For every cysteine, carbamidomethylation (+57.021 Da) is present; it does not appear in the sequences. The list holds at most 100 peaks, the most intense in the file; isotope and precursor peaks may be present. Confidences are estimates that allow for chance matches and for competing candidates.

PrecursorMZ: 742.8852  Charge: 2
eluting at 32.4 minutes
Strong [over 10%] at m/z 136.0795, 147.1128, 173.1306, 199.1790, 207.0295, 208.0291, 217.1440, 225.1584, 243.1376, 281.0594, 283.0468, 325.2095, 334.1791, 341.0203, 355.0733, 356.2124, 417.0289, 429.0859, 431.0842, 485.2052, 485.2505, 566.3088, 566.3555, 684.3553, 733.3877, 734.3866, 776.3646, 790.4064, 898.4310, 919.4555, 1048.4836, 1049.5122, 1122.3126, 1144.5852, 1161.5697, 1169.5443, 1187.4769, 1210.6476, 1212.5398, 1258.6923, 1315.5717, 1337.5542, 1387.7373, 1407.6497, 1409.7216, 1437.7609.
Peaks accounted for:
y1	147.1128
y7	733.3877
y8	790.4064
y9	919.4555
y10	1048.4836
y11	1161.5697
b5	566.3088
b10	1049.5122
y7 M+1	734.3866
Sequence: [Gln->pyro-Glu]-QVLLEEGPEAFAAK - secure
Calculated mass: 1483.7559 Da
Precursor mass error: -0.0 ppm
Matched intensity: 31%
Bonds covered: 7 of 13
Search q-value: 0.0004
Measured neutral mass: 1483.756 Da
Order not shown by the fragments: Q1-L3, P8-A10, F11-A13

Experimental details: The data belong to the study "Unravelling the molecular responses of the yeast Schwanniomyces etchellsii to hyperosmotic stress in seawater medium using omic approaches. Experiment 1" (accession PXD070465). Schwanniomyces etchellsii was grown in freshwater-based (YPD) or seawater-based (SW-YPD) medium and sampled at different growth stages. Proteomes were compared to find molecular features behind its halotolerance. Experimental condition: organism: Schwanniomyces etchellsii; strain: CECT 11406; material: yeast cells. Peptides were produced with trypsin as the protease. The spectra were recorded on TripleTOF 6600+.